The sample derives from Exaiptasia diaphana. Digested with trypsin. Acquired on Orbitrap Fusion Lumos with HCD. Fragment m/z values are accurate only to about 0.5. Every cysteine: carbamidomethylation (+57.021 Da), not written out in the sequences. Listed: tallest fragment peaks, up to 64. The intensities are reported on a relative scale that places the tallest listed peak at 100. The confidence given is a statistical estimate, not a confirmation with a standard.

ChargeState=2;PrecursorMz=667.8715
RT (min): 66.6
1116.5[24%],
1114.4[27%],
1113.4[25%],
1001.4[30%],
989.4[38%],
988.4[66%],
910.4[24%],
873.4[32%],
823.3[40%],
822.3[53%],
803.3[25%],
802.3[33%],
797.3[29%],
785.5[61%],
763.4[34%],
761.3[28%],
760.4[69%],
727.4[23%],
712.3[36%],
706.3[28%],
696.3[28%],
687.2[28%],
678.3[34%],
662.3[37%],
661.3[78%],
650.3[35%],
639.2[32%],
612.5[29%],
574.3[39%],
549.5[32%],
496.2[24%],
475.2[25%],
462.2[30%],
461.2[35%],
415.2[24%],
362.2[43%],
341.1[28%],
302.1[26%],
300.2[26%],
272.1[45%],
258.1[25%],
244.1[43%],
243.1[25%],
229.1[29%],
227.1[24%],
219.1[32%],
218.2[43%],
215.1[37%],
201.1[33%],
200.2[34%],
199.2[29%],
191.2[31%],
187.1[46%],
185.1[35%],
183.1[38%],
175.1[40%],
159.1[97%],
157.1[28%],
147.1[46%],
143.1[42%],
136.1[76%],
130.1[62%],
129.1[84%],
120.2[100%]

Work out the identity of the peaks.
  147.1 y1
  191.2 a2
  258.1 y2-NH3
  362.2 y3
  461.2 y4
  574.3 y5
  661.3 y6
  662.3 y6 13C
  760.4 y7
  873.4 y8
  988.4 y9
  989.4 y9 13C
  1116.5 y10

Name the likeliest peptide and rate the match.
1. FAQDLVSIVSQK (very strong)

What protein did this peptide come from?
Dynactin subunit 1 (A0A913XQ75), residues 822 to 833.

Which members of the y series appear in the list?
y1, y3, y4, y5, y6, y7, y8, y9 and y10.

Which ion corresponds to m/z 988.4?
The ion observed at m/z 988.4 is y9. It represents the last 9 residues (DLVSIVSQK), charge 1+.